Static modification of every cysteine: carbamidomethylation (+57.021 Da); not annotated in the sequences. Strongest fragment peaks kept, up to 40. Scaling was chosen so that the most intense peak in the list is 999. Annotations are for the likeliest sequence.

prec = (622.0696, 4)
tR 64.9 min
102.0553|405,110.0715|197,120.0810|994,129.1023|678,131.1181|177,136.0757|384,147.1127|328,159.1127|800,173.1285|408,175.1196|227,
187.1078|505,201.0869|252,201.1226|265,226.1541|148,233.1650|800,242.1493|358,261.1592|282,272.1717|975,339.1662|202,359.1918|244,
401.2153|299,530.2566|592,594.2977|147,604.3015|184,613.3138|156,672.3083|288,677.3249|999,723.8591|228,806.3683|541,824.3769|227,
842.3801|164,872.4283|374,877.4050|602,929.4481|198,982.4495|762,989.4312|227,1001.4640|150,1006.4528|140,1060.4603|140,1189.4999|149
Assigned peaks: 147.1127 = y1 +K; 359.1918 = y3 +PD; 723.8591 = y12^2; 872.4283 = y15^2 +PAE; 929.4481 = y16^2 +N; 187.1078 = b2 +SV; 129.1023 = y1-18; 159.1127 = a2; 102.0553 = imm E; 110.0715 = imm H
Peptide matches:
* SVLQSINPAEPHKECPNPKPDK: good
Calculated monoisotopic mass: 2484.2431 Da; Precursor mass error: +2.5 ppm; Backbone bonds with an ion: 6 of 21; Residues the ladder does not order: S1-V2, L3-I6, P8-E10, P11-K19, P20-D21
Apparently also in the isolation window: VSHQGYSTEAEFEEPR [z=3] - 175.1196 = y1; 272.1717 = y2; 401.2153 = y3; 530.2566 = y4; 672.3083 = b6; 677.3249 = y5; 806.3683 = y6; 877.4050 = y7; 989.4312 = b9; 1006.4528 = y8

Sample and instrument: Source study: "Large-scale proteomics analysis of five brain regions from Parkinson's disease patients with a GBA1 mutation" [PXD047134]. Taxon: Homo sapiens. Conditions of this sample: material: brain tissue; clinical group: idiopathic Parkinson's disease. Cleavage enzyme: trypsin. Spectra were recorded on Q Exactive HF using HCD fragmentation.